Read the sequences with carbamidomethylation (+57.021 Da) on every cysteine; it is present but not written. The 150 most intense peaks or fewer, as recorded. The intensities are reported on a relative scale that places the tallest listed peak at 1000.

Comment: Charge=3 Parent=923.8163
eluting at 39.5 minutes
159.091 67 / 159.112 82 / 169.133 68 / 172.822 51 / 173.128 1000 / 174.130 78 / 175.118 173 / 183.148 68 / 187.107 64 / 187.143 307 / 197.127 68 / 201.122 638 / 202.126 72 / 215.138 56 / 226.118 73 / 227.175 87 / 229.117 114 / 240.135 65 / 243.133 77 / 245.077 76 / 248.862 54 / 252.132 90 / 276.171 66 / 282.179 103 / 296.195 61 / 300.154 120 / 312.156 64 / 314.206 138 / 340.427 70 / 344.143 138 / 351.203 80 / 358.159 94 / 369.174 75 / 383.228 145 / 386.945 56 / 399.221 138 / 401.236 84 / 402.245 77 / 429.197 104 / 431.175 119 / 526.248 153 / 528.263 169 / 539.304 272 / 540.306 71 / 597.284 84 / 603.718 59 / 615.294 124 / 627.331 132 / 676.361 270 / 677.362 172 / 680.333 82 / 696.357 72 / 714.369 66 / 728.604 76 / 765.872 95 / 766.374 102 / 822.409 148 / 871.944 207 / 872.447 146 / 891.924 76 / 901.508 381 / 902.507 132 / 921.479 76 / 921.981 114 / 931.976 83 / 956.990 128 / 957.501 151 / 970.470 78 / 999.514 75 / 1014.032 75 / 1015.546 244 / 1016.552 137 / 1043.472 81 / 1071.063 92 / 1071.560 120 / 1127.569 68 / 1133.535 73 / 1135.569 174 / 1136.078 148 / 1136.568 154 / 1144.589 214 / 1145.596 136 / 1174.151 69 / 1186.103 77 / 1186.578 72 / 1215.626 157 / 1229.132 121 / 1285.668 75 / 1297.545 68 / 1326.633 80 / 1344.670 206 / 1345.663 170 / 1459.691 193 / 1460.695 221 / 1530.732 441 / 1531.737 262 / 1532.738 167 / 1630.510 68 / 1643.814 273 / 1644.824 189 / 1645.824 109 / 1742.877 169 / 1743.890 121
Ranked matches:
  SILSVEDLAVVIADEAENPKHHQVR: confident, 99%
PTMs: none
Molecular formula: C120H197N35O40
Backbone bonds with an ion: 20 of 24
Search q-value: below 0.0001
Taxon: Flavobacterium johnsoniae
Precursor neutral mass: 2768.427 Da
Order taken from the database: S1-I2, D7-L8, P19-K20, Q23-V24
Ions assigned: 175.118 is y_1; 402.245 is y_3; 539.304 is y_4; 676.361 is y_5; 901.508 is y_7; 1015.546 is y_8; 1144.589 is y_9; 1215.626 is y_10; 1344.670 is y_11; 1459.691 is y_12; 1530.732 is y_13; 765.872 is y_13^2; 1643.814 is y_14; 822.409 is y_14^2; 1742.877 is y_15; 871.944 is y_15^2; 921.479 is y_16^2; 956.990 is y_17^2; 1071.063 is y_19^2; 1135.569 is y_20^2; 201.122 is b_2; 314.206 is b_3; 401.236 is b_4; 1127.569 is y_9-NH3; 296.195 is b_3-H2O; 383.228 is b_4-H2O; 173.128 is a_2; 159.112 is internal-SV-CO; 187.107 is internal-SV; 227.175 is internal-IL; 229.117 is internal-VE; 245.077 is internal-ED; 300.154 is internal-DLA; 344.143 is internal-VED; 358.159 is internal-EDL; 399.221 is internal-DLAV; 429.197 is internal-EDLA; 431.175 is internal-SVED; 174.130 is a_2 iso1; 202.126 is b_2 iso1; 540.306 is y_4 iso1; 677.362 is y_5 iso1; 766.374 is y_13^2 iso1; 872.447 is y_15^2 iso1; 902.507 is y_7 iso1; 921.981 is y_16^2 iso1; 1016.552 is y_8 iso1; 1071.560 is y_19^2 iso1; 1136.078 is y_20^2 iso1; 1145.596 is y_9 iso1; 1345.663 is y_11 iso1; 1460.695 is y_12 iso1; 1531.737 is y_13 iso1; 1532.738 is y_13 iso2; 1644.824 is y_14 iso1; 1645.824 is y_14 iso2; 1743.890 is y_15 iso1

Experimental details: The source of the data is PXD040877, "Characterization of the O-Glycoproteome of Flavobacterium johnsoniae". The specimen is from Flavobacterium johnsoniae UW101. Experimental condition: strain: UW101; material: soluble fraction; extract: SDS-PAGE gel bands, trypsin digest. The protease used was trypsin. Mass spectrometer used: Orbitrap Fusion Lumos.